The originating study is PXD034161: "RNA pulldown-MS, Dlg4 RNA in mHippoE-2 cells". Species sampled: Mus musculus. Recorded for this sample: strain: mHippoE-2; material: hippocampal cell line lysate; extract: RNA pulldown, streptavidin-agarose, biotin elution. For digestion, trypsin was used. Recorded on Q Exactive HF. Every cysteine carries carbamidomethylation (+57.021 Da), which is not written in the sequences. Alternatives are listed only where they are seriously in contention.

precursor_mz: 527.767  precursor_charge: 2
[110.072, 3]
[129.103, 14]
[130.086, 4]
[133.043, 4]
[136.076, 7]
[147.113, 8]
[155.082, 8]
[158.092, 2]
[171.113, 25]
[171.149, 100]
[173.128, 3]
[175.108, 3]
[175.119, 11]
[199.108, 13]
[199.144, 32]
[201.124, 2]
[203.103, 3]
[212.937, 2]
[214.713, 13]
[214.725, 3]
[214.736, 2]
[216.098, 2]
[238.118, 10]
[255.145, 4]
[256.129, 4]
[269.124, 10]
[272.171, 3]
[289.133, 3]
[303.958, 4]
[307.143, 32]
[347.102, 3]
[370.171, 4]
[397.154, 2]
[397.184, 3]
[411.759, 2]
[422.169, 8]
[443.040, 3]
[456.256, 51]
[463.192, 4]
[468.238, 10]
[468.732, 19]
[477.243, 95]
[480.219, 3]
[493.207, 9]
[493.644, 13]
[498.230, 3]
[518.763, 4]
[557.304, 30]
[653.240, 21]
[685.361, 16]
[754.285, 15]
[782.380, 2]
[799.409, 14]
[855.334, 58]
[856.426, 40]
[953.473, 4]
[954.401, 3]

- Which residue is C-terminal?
  Residue: arginine (R).

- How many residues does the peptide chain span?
  It has 10 residues.

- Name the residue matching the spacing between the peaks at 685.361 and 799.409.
  The interval measures 114.048 and matches asparagine (N), residue mass 114.043.

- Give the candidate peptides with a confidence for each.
  TPGNQTPSPR, probability 99%

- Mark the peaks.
  477.243	y9^2
456.256	y4
856.426	y8
557.304	y5
171.113	a2
468.732	y9-NH3^2
685.361	y6
799.409	y7
199.108	b2
175.119	y1
238.118	b3-H2O
468.238	y9-H2O^2
269.124	internal-PGN
155.082	internal-PG
518.763	p-H2O^2
256.129	b3
370.171	b4
953.473	y9
255.145	y2-NH3
397.184	internal-PGNQ
272.171	y2
480.219	b5-H2O
498.230	b5
782.380	y7-NH3
158.092	y1-NH3
Probably co-isolated: VVTTCADCK/2 at m/z 527.24, with y1 147.113, b2 199.144, y2 307.143, y3 422.169, y4 493.207, y5 653.240, y6 754.285, y7 855.334, y8 954.401